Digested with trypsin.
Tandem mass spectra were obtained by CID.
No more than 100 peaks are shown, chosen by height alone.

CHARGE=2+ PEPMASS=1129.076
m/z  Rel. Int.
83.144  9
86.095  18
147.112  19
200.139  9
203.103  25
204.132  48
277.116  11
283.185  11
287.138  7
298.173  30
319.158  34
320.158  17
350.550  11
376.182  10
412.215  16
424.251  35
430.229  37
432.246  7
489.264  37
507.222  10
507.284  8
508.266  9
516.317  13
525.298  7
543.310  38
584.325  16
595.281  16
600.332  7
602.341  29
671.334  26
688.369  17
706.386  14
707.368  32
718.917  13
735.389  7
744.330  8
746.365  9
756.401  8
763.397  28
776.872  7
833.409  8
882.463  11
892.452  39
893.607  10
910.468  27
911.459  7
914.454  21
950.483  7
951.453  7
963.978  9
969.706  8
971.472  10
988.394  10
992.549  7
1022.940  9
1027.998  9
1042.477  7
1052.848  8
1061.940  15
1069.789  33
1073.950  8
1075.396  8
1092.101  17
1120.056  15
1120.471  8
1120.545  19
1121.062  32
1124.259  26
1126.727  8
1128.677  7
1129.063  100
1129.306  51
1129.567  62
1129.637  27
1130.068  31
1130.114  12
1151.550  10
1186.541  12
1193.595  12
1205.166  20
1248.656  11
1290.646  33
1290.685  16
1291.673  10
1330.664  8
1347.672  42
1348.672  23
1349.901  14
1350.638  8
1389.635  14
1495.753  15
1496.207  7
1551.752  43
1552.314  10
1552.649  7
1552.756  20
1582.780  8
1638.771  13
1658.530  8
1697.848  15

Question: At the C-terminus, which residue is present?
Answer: K, that is, lysine.

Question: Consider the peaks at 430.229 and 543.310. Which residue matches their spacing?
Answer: For a gap of 113.081, the match is leucine or isoleucine (L/I), with residue mass 113.084.

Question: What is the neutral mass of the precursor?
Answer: 2256.137 Da; that is (m/z − 1.00728) times 2.

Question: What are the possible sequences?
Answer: TTLNLYGFGPSDIFELGLDGK
P(correct): 99%

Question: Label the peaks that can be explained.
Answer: {"147.11": "y_1+", "204.13": "y_2+", "319.16": "y_3+", "432.25": "y_4+", "489.26": "y_5+", "602.34": "y_6+", "1193.60": "y_11+", "1290.65": "y_12+", "1347.67": "y_13+", "1551.75": "y_15+", "914.45": "y_17++", "971.47": "y_18++", "1028.00": "y_19++", "203.10": "b_2+", "430.23": "b_4+", "543.31": "b_5+", "763.40": "b_7+", "910.47": "b_8+", "1151.55": "b_11+", "584.33": "y_6-H2O+", "1330.66": "y_13-NH3+", "298.17": "b_3-H2O+", "412.22": "b_4-H2O+", "525.30": "b_5-H2O+", "688.37": "b_6-H2O+", "746.37": "b_7-NH3+", "892.45": "b_8-H2O+", "1638.77": "b_15-NH3+", "882.46": "a_8+", "1120.06": "parent-H2O++", "1129.06": "parent++", "277.12": "int. FE", "376.18": "int. DIF", "86.10": "imm. L/I", "320.16": "y_3+ 13C", "1129.57": "parent++ 13C", "1130.07": "parent++ 13C2", "1348.67": "y_13+ 13C", "1552.76": "y_15+ 13C"}

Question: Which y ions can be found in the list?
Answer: y1, y2, y3, y4, y5, y6, y11, y12, y13, y15, y17, y18 and y19.

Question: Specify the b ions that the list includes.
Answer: b2, b4, b5, b7, b8 and b11.

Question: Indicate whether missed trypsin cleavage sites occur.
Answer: No, none.

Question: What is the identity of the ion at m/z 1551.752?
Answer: m/z 1551.752, ion y_15+, the last 15 residues (GFGPSDIFELGLDGK), charge 1+.